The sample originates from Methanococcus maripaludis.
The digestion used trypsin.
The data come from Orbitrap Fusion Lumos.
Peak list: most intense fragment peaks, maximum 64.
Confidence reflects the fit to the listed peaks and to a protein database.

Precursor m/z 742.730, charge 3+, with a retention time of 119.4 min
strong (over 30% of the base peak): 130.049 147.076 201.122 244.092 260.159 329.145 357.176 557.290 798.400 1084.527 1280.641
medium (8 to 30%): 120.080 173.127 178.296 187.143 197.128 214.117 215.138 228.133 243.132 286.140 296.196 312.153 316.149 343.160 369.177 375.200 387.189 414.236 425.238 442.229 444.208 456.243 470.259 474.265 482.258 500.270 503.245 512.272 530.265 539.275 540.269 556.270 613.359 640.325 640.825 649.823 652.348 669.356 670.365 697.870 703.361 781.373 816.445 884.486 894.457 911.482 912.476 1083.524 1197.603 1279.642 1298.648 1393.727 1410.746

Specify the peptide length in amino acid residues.
It contains 20 residues.

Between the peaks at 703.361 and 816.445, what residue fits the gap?
The gap equals 113.084 and corresponds to leucine or isoleucine (L/I), which has a residue mass of 113.084.

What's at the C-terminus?
Glutamine (Q)

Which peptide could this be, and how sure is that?
VNDINLEIGDLTLISLDQLQ (very strong, 99%)

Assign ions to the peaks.
mz,ion
147.076,y1
260.159,y2
503.245,y4
703.361,y6
816.445,y7
214.117,b2
329.145,b3
442.229,b4
556.270,b5
669.356,b6
798.400,b7
911.482,b8
1083.524,b10
1410.746,b13
130.049,y1-NH3
243.132,y2-NH3
781.373,b7-NH3
894.457,b8-NH3
1279.642,b12-H2O
1280.641,b12-NH3
1393.727,b13-NH3
414.236,a4
173.127,internal IS-CO
187.143,internal LT-CO
197.128,internal LT-H2O
201.122,internal IS
215.138,internal LT
228.133,internal IN
244.092,internal DQ
286.140,internal IGD
316.149,internal SLD
343.160,internal NDI
357.176,internal NLE
387.189,internal GDLT
444.208,internal SLDQ
456.243,internal DINL
470.259,internal INLE

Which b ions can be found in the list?
b2, b3, b4, b5, b6, b7, b8, b10 and b13.

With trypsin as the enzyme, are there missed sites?
Zero.

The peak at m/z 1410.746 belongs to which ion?
m/z 1410.746 represents b13, namely the first 13 residues (VNDINLEIGDLTL), charge 1+.